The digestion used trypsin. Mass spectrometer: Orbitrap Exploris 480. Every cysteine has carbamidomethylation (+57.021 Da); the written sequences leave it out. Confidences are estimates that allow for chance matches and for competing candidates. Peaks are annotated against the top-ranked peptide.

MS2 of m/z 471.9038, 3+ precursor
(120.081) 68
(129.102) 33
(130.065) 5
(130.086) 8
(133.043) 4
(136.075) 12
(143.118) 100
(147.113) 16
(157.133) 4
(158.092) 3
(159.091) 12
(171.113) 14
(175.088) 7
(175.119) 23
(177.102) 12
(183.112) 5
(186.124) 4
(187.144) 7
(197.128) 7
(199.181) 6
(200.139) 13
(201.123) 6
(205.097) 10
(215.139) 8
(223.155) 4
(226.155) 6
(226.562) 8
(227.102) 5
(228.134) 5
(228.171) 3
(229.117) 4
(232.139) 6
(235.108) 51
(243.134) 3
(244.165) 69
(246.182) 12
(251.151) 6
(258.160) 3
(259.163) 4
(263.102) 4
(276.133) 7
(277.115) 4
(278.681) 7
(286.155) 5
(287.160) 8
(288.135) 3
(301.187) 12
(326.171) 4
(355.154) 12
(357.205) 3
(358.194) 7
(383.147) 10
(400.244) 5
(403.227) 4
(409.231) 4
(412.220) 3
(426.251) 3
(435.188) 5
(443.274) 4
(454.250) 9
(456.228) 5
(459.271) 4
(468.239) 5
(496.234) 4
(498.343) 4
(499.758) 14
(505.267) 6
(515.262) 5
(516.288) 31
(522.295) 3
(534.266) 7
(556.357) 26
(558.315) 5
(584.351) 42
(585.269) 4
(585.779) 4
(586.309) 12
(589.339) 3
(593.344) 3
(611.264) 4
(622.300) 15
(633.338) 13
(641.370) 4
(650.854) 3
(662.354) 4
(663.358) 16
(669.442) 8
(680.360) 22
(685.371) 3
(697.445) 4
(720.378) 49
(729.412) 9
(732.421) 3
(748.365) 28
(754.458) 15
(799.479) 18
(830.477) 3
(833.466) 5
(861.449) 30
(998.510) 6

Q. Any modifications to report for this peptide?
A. No modification to report.

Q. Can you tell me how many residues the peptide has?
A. Its length is 13 residues.

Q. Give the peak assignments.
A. 143.118 is a2 | 158.092 is y1-NH3 | 171.113 is b2 | 175.119 is y1 | 200.139 is a3 | 228.134 is b3 | 286.155 is y2-H2O | 383.147 is GGMH internal | 403.227 is y3 | 499.758 is y8²⁺ | 534.266 is y4 | 622.300 is y11²⁺ | 633.338 is y5 | 748.365 is y6 | 861.449 is y7 | 998.510 is y8

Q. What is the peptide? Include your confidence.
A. GIGGMHLDVMVER [99%]

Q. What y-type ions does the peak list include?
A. y1, y3, y4, y5, y6, y7, y8 and y11.

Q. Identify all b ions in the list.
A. b2 and b3.

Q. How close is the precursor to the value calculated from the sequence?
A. The expected m/z is 471.9041, making the error -0.6 ppm.